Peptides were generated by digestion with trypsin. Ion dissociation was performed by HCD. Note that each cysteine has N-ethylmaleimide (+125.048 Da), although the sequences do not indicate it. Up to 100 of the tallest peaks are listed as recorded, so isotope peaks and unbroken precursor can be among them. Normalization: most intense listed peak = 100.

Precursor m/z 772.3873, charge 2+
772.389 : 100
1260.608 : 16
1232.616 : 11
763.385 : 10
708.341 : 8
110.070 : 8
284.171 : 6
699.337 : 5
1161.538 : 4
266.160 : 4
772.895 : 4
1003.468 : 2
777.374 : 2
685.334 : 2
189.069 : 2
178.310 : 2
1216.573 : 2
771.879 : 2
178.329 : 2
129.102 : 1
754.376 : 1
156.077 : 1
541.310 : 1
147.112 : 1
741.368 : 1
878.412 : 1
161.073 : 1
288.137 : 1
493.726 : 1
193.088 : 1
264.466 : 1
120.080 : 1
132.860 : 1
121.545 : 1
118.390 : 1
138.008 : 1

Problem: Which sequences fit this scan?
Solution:
- GMVFGREPEGTVHK - confident, 99%

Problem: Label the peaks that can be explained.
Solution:
- 772.39: precursor^2
- 1260.61: b12
- 1232.62: a12
- 763.39: precursor-H2O^2
- 110.07: immonium H
- 284.17: y2
- 699.34: b13^2
- 1161.54: b11
- 266.16: y2-H2O
- 772.90: precursor^2 isotope
- 1003.47: b9
- 777.37: b7
- 189.07: b2
- 129.10: y1-H2O
- 541.31: y5
- 147.11: y1
- 161.07: a2
- 288.14: b3
- 493.73: b9-NH3^2
- 120.08: immonium F

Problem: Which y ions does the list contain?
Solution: y1, y2 and y5.

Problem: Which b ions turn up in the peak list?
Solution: b2, b3, b7, b9, b11, b12 and b13.